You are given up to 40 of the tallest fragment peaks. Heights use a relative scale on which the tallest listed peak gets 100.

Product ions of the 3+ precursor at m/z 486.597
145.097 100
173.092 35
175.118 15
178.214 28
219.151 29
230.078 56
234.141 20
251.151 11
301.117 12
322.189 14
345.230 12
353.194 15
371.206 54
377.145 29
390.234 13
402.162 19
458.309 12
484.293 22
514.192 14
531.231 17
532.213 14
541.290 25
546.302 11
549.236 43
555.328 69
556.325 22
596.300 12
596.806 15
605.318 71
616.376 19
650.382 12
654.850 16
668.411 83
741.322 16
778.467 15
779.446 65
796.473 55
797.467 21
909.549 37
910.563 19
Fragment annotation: y2 (234.141), y3 (371.206), y4 (484.293), y5 (555.328), y6 (668.411), y7 (796.473), y8 (909.549), b2 (173.092), b4 (402.162), b5 (549.236), y3-H2O (353.194), y7-H2O (778.467), y7-NH3 (779.446), b5-NH3 (532.213), a2 (145.097), internal DN (230.078), internal LH (251.151), internal ADN (301.117), internal ALH (322.189), internal DNF (377.145)
Suggested sequence: TADNFLQLALHSK [99%]
Modified residues: none; Chemical formula: C65H104N18O20; Calculated mass: 1456.7674 Da; Share of listed intensity explained: 66%; Protein: Uncharacterized protein (I4F81_003251, A0ACC3BRW9); Measured neutral mass: 1456.769 Da; Stretches of unproven order: T1-A2, D3-N4, S12-K13

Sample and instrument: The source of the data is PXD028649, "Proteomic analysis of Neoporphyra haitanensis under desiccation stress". The material is from Pyropia haitanensis. The sample: material: thalli; treatment: hydrated (control). Digested with trypsin. Setup: Orbitrap Fusion Lumos, HCD.